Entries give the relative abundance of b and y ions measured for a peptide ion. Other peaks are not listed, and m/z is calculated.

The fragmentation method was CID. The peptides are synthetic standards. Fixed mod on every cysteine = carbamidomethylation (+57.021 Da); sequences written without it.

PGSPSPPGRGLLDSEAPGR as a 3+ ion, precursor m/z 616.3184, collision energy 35
242.114 9 b3
329.193 3 y3
339.166 2 b4
400.230 11 y4
426.198 3 b5
479.254 1 y9²⁺
502.270 3 b11²⁺
507.764 2 y10²⁺
523.251 2 b6
529.273 3 y5
558.812 89 b12²⁺
585.815 4 y11²⁺
659.841 2 b14²⁺
662.852 8 y13²⁺
711.378 50 y14²⁺
724.362 6 b15²⁺
731.332 8 y7
754.894 15 y15²⁺
759.881 7 b16²⁺
803.421 100 y16²⁺
836.918 3 b18²⁺
844.416 3 y8
846.937 21 y17²⁺
875.448 24 y18²⁺
1014.521 1 y10

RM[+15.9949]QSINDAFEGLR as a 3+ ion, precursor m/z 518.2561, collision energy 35
173.116 2 y3²⁺
175.119 5 y1
237.637 2 y4²⁺
260.121 7 b4²⁺
288.203 5 y2
304.144 3 b2
311.171 19 y5²⁺
316.663 10 b5²⁺
345.224 43 y3
346.690 11 y6²⁺
373.684 12 b6²⁺
404.203 7 y7²⁺
431.198 34 b7²⁺
432.202 8 b3
461.225 50 y8²⁺
466.716 82 b8²⁺
474.267 62 y4
540.251 34 b9²⁺
561.283 1 y10²⁺
604.772 32 b10²⁺
621.336 100 y5
625.312 2 y11²⁺
632.318 33 b5
633.283 18 b11²⁺
689.825 15 b12²⁺
692.373 21 y6
746.361 5 b6
807.400 14 y7
861.388 5 b7
921.442 29 y8
932.425 10 b8

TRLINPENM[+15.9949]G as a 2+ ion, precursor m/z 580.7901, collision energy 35
223.075 4 y2
258.156 3 b2
337.118 9 y3
371.240 2 b3
466.160 2 y4
469.756 2 b8²⁺
484.324 35 b4
543.274 34 b9²⁺
563.213 100 y5
598.367 93 b5
677.256 30 y6
790.340 2 y7
824.462 12 b7
903.424 5 y8
938.505 7 b8

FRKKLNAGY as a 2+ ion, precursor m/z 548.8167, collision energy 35
182.081 10 y1
239.103 5 y2
304.177 8 b2
310.140 6 y3
394.250 9 b6²⁺
397.232 1 y7²⁺
424.183 4 y4
429.769 70 b7²⁺
432.272 14 b3
458.280 100 b8²⁺
475.283 2 y8²⁺
537.267 12 y5
560.367 14 b4
665.362 12 y6
673.451 13 b5
787.494 12 b6
793.457 14 y7
858.531 2 b7
915.552 3 b8